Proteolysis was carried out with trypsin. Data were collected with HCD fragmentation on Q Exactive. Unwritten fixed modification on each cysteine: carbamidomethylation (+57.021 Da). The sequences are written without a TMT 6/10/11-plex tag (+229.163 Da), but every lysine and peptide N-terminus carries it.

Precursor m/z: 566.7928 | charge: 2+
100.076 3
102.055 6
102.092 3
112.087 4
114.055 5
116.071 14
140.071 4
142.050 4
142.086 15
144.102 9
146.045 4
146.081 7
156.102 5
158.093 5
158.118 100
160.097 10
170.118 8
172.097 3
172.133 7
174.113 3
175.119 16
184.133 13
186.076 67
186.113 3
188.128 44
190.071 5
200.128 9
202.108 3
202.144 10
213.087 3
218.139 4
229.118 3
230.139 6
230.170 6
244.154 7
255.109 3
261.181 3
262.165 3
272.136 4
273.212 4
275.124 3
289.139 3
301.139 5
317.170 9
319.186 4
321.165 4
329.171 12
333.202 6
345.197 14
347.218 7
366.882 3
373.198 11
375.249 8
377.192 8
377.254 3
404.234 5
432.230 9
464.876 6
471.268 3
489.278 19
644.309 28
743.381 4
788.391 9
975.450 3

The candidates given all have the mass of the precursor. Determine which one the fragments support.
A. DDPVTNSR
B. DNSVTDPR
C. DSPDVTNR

The answer is C.

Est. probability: 99%
Matched peaks: 112.087 -> imm(R-NH3) | 158.093 -> y1-NH3 | 175.119 -> y1 | 230.170 -> tag ion | 272.136 -> y2-NH3 | 345.197 -> b1 | 404.234 -> a2 | 432.230 -> b2 | 471.268 -> y4-H2O | 489.278 -> y4 | 644.309 -> b4 | 743.381 -> b5 | 788.391 -> y7